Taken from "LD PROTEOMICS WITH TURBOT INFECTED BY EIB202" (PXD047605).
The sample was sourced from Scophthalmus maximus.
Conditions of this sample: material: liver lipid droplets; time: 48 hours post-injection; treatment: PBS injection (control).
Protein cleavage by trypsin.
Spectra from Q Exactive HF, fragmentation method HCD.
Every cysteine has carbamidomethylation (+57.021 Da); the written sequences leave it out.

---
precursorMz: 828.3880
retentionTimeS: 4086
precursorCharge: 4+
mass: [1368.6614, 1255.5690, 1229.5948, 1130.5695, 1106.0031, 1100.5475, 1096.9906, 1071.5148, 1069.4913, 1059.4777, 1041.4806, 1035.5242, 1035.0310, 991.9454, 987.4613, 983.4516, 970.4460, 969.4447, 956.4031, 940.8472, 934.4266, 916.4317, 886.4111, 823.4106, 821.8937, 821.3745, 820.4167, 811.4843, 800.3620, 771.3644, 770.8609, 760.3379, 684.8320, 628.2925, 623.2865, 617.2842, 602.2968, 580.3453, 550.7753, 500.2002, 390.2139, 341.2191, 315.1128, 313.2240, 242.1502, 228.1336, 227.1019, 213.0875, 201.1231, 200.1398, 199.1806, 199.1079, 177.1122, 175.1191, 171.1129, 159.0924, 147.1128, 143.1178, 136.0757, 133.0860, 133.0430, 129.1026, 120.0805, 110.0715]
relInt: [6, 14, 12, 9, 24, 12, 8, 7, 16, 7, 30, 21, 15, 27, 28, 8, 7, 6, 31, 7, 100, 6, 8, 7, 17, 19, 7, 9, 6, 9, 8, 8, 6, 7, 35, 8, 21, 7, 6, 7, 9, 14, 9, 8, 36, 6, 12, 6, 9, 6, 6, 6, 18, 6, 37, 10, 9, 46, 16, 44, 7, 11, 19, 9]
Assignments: Imm-H = 110.07 | y1-H2O = 129.10 | Imm-C(cam) = 133.04 | a2 = 143.12 | y1 = 147.11 | Imm-W = 159.09 | b2 = 171.11 | int PE-CO = 199.11 | int NI-CO = 200.14 | int SL = 201.12 | int DP = 213.09 | int PE = 227.10 | int NI = 228.13 | b3 = 242.15 | a4 = 313.22 | b4 = 341.22 | y3 = 390.21 | int PETGD = 500.20 | b7-H2O = 580.35 | y5 = 602.30 | y16^3+ = 623.29 | y10^2+ = 628.29 | y11^2+ = 684.83 | y13^2+ = 770.86 | y13^2+ isotope = 771.36 | y14^2+ = 821.37 | y16^2+ = 934.43 | y8 = 956.40 | b10-H2O = 969.44 | b10-NH3 = 970.45 | b10 = 987.46 | y17^2+ = 991.95 | y18^2+ = 1041.48 | y9 = 1069.49 | y19-H2O^2+ = 1096.99 | b11 = 1100.55 | y19^2+ = 1106.00 | b12 = 1229.59 | y10 = 1255.57 | y11 = 1368.66
Match: AVAVGSLCDNIEVDPETGDLWLGCHPN(+0.98)GWK
P(correct): 95%
Mods: deamidation on N27 | Molecular formula: C144H216N38O48S2 | Cleavages seen: 17 of 29 | Residues the ladder does not order: A1-V2, G5-N10, P15-E16, G18-D19, G23-H25, P26-N27, G28-W29